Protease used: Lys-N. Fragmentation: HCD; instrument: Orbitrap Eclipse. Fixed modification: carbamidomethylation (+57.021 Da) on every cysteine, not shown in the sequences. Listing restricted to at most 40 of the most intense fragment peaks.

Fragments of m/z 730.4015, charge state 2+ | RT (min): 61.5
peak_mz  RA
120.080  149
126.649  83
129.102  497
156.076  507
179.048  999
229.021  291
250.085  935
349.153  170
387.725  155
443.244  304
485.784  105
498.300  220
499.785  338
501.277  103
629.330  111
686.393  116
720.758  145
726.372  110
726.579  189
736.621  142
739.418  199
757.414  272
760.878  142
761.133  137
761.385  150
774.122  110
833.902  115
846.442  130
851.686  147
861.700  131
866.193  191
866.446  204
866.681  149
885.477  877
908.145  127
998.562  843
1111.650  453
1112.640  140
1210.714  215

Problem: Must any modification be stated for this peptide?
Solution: No, none to report.

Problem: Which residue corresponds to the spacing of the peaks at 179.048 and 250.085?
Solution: A difference of 71.037 is observed; it matches alanine (A), residue mass 71.037.

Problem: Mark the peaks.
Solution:
179.048 y1 +C
250.085 y2 +A
349.153 y3 +V
498.300 b5
686.393 b7 +ST
757.414 b8 +A
885.477 b9 +Q
443.244 b9^2
998.562 b10 +L
499.785 b10^2
1111.650 b11 +L
1210.714 b12 +V
739.418 b8-H2O

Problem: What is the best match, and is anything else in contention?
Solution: KQVAASTAQLLVAC, 99%

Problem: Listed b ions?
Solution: b5, b7, b8, b9, b10, b11 and b12.

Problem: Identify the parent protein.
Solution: Talin-1 (TLN1, Q9Y490), residues 2429 to 2442 (other genes whose proteins hold it: 1).

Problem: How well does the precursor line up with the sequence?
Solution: Since the calculated m/z is 730.4005, the error works out to +1.4 ppm.